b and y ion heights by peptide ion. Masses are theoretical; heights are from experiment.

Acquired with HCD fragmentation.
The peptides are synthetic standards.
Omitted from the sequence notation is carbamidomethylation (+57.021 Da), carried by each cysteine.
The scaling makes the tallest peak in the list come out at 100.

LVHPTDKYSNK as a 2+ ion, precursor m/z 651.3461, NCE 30
```
147.113 / 8 <y1>
213.160 / 2 <b2>
261.156 / 3 <y2>
350.219 / 78 <b3>
476.740 / 13 <y8^2>
511.251 / 3 <y4>
545.270 / 81 <y9^2>
594.804 / 2 <y10^2>
639.346 / 7 <y5>
754.373 / 3 <y6>
855.421 / 7 <y7>
952.473 / 100 <y8>
1089.532 / 10 <y9>
1155.579 / 2 <b10>
```

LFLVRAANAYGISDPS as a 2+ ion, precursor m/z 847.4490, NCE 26
```
106.050 / 1 <y1>
203.103 / 100 <y2>
261.160 / 4 <b2>
318.130 / 12 <y3>
374.244 / 2 <b3>
405.162 / 6 <y4>
443.269 / 1 <b8^2>
473.312 / 1 <b4>
478.787 / 1 <b9^2>
518.246 / 2 <y5>
560.319 / 1 <b10^2>
575.267 / 5 <y6>
588.830 / 6 <b11^2>
629.413 / 3 <b5>
645.372 / 2 <b12^2>
688.888 / 1 <b13^2>
700.450 / 1 <b6>
717.373 / 1 <y14^2>
738.330 / 3 <y7>
746.401 / 2 <b14^2>
771.488 / 5 <b7>
794.928 / 1 <b15^2>
809.368 / 1 <y8>
885.531 / 5 <b8>
923.411 / 1 <y9>
956.568 / 9 <b9>
1065.485 / 1 <y11>
1119.631 / 15 <b10>
1176.652 / 11 <b11>
1221.586 / 1 <y12>
1289.736 / 16 <b12>
1320.654 / 1 <y13>
1376.769 / 7 <b13>
1433.738 / 1 <y14>
1491.795 / 33 <b14>
```

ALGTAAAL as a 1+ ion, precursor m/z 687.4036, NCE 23
```
185.128 / 1 <b2>
203.139 / 2 <y2>
242.150 / 1 <b3>
274.176 / 2 <y3>
343.198 / 11 <b4>
345.213 / 10 <y4>
414.235 / 35 <b5>
446.261 / 5 <y5>
485.272 / 76 <b6>
503.282 / 14 <y6>
556.309 / 100 <b7>
616.366 / 1 <y7>
```

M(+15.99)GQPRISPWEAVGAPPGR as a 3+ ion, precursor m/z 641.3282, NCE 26
```
175.119 / 6 <y1>
213.627 / 5 <y4^2>
329.193 / 3 <y3>
333.123 / 10 <b3>
426.246 / 45 <y4>
442.226 / 3 <b8^2>
497.283 / 15 <y5>
535.266 / 14 <b9^2>
554.305 / 100 <y6>
599.787 / 59 <b10^2>
635.306 / 82 <b11^2>
653.373 / 22 <y7>
684.840 / 13 <b12^2>
699.361 / 3 <b6>
713.351 / 12 <b13^2>
724.410 / 16 <y8>
748.869 / 3 <b14^2>
786.393 / 14 <b7>
795.431 / 8 <y15^2>
853.453 / 3 <y9>
883.445 / 6 <b8>
1069.525 / 15 <b9>
1269.604 / 7 <b11>
```

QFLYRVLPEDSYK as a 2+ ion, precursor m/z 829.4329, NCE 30
```
147.113 / 50 <y1>
276.134 / 13 <b2>
310.176 / 43 <y2>
397.208 / 54 <y3>
512.235 / 32 <y4>
691.869 / 11 <y11^2>
708.383 / 7 <b5>
738.330 / 100 <y6>
765.404 / 14 <y12^2>
807.451 / 19 <b6>
851.415 / 17 <y7>
920.535 / 87 <b7>
1146.631 / 17 <b9>
1261.658 / 68 <b10>
1348.690 / 28 <b11>
1382.731 / 13 <y11>
1511.753 / 29 <b12>
```

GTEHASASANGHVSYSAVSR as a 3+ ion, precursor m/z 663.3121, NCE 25
```
425.178 / 14 <b4>
496.215 / 29 <b5>
503.259 / 14 <y9^2>
519.289 / 7 <y5>
560.742 / 100 <b12^2>
583.247 / 11 <b6>
588.791 / 9 <y11^2>
610.276 / 69 <b13^2>
653.792 / 23 <b14^2>
654.284 / 21 <b7>
667.826 / 10 <y13^2>
682.352 / 10 <y6>
703.345 / 16 <y14^2>
746.861 / 95 <y15^2>
769.384 / 89 <y7>
782.379 / 88 <y16^2>
850.909 / 27 <y17^2>
868.452 / 44 <y8>
926.396 / 10 <b10>
983.418 / 10 <b11>
```

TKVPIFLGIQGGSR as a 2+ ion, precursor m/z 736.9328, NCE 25
```
175.119 / 1 <y1>
230.150 / 48 <b2>
262.151 / 1 <y2>
319.172 / 1 <y3>
329.218 / 69 <b3>
376.194 / 3 <y4>
426.271 / 1 <b4>
467.759 / 1 <y9^2>
504.252 / 3 <y5>
524.301 / 1 <y10^2>
539.355 / 3 <b5>
572.827 / 30 <y11^2>
617.337 / 2 <y6>
622.362 / 18 <y12^2>
674.358 / 14 <y7>
686.409 / 4 <y13^2>
686.424 / 4 <b6>
787.442 / 7 <y8>
799.508 / 4 <b7>
856.529 / 1 <b8>
934.510 / 10 <y9>
969.613 / 1 <b9>
1047.595 / 3 <y10>
1097.672 / 1 <b10>
1144.647 / 100 <y11>
1154.693 / 1 <b11>
1243.716 / 12 <y12>
1298.747 / 1 <b13>
```

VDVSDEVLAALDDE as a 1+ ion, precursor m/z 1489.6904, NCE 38
```
215.103 / 83 <b2>
263.087 / 14 <y2>
314.171 / 40 <b3>
401.203 / 21 <b4>
516.230 / 38 <b5>
645.273 / 100 <b6>
744.341 / 18 <b7>
```

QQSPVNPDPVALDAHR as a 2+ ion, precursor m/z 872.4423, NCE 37
```
175.119 / 29 <y1>
257.124 / 9 <b2>
312.178 / 4 <y2>
344.156 / 8 <b3>
383.215 / 33 <y3>
439.746 / 3 <y8^2>
498.242 / 4 <y4>
611.326 / 6 <y5>
682.363 / 8 <y6>
781.432 / 2 <y7>
878.484 / 100 <y8>
993.511 / 6 <y9>
1090.564 / 35 <y10>
1204.607 / 11 <y11>
1303.675 / 2 <y12>
1400.728 / 10 <y13>
1487.760 / 3 <y14>
```

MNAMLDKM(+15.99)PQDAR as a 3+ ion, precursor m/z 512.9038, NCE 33
```
175.119 / 10 <y1>
181.095 / 1 <y3^2>
246.091 / 45 <b2>
246.156 / 68 <y2>
293.651 / 7 <y5^2>
317.128 / 39 <b3>
361.183 / 8 <y3>
431.216 / 18 <y7^2>
448.168 / 1 <b4>
488.729 / 16 <y8^2>
489.242 / 10 <y4>
545.271 / 33 <y9^2>
586.294 / 100 <y5>
610.792 / 23 <y10^2>
646.310 / 24 <y11^2>
676.279 / 1 <b6>
703.332 / 15 <y12^2>
733.330 / 21 <y6>
804.374 / 1 <b7>
861.425 / 7 <y7>
951.410 / 1 <b8>
976.452 / 10 <y8>
1089.536 / 5 <y9>
1220.576 / 1 <y10>
```

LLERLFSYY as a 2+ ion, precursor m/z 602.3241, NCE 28
```
182.081 / 91 <y1>
227.175 / 15 <b2>
345.145 / 50 <y2>
356.218 / 1 <b3>
386.739 / 2 <b6^2>
430.255 / 7 <b7^2>
432.177 / 7 <y3>
511.787 / 3 <b8^2>
512.319 / 9 <b4>
545.782 / 1 <y8^2>
579.245 / 2 <y4>
625.403 / 13 <b5>
692.329 / 1 <y5>
772.472 / 51 <b6>
848.430 / 7 <y6>
859.504 / 94 <b7>
977.473 / 57 <y7>
1022.567 / 100 <b8>
1090.557 / 17 <y8>
```